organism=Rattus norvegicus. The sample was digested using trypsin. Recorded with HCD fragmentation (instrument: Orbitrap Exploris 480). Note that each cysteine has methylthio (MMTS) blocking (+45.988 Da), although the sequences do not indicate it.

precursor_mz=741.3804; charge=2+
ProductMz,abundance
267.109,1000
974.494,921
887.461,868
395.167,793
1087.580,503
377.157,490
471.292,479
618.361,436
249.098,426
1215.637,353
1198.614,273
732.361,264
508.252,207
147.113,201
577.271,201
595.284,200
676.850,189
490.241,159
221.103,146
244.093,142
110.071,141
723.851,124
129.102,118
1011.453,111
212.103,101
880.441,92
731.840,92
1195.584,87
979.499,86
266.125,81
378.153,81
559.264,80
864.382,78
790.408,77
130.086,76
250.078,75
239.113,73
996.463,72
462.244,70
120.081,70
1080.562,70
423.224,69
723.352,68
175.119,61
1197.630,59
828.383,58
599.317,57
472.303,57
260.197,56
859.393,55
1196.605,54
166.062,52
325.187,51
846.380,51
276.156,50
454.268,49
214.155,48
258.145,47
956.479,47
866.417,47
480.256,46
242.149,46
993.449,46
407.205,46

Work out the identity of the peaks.
147.113: y1 +K
260.197: y2 +L
471.292: y4 +PN
618.361: y5 +F
790.408: y7 +GD
887.461: y8 +P
974.494: y9 +S
1087.580: y10 +I
1215.637: y11 +Q
676.850: y12++ +H
267.109: b2 +EH
395.167: b3 +Q
508.252: b4 +I
595.284: b5 +S
864.382: b8 +PGD
1011.453: b9 +F
129.102: y1-H2O
130.086: y1-NH3
454.268: y4-NH3
956.479: y9-H2O
1197.630: y11-H2O
1198.614: y11-NH3
599.317: y11-H2O++
249.098: b2-H2O
377.157: b3-H2O
490.241: b4-H2O
577.271: b5-H2O
846.380: b8-H2O
993.449: b9-H2O
239.113: a2
480.256: a4
732.361: parent-H2O++
212.103: int(PN)
214.155: int(QI-CO)
242.149: int(QI)
266.125: int(HQ)
325.187: int(PNL)
110.071: Imm-H
120.081: Imm-F

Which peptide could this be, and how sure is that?
* EHQISPGDFPNLK	90%

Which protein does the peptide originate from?
EH domain-containing protein 3 (Ehd3, Q8R491), residues 345 to 357.

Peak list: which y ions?
y1, y2, y4, y5, y7, y8, y9, y10, y11 and y12.

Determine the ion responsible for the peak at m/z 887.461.
The m/z 887.461 peak is y8, meaning the last 8 residues (PGDFPNLK), charge 1+.

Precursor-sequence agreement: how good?
That is an error of +10.3 ppm, since the calculated m/z is 741.3728.